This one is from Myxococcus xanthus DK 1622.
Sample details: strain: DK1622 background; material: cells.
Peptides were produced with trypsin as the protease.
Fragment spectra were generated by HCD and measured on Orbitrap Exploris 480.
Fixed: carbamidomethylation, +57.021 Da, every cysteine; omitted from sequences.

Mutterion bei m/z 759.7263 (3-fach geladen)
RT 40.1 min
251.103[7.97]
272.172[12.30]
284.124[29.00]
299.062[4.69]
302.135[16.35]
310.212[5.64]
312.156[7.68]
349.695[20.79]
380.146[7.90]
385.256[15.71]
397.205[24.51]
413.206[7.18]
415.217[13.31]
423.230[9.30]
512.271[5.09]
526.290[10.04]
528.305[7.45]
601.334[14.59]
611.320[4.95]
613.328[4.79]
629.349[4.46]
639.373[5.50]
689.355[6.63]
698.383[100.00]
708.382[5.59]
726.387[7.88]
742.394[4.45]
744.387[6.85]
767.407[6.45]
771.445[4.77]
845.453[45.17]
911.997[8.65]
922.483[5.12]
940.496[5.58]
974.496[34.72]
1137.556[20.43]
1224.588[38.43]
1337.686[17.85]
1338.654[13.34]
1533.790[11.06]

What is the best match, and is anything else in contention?
1) DVSILTDPVISYEFPTDLPR (0.99)

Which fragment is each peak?
ion	m/z
y6	698.383
y7	845.453
y10	1224.588
y8	974.496
b3-H2O	284.124
b4-H2O	397.205
y6^2+	349.695
y9	1137.556
y11	1337.686
b3	302.135
y3	385.256
y5	601.334
b4	415.217
y2	272.172
y13	1533.790
y7^2+	423.230
internal-SY	251.103
internal-SYE	380.146
internal-DPV	312.156
b5	528.305
internal-TDPV	413.206
b7	744.387
internal-PVISYE	689.355
y13^2+	767.407
internal-PVI	310.212
b9	940.496
b9-H2O	922.483
b6	629.349

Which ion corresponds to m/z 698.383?
m/z: 698.383 | Ion: y6 | Description: the last 6 residues (PTDLPR), charge 1+

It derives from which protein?
Antibiotic biosynthesis protein (MXAN_3488, Q1D6P0), residues 265 to 284.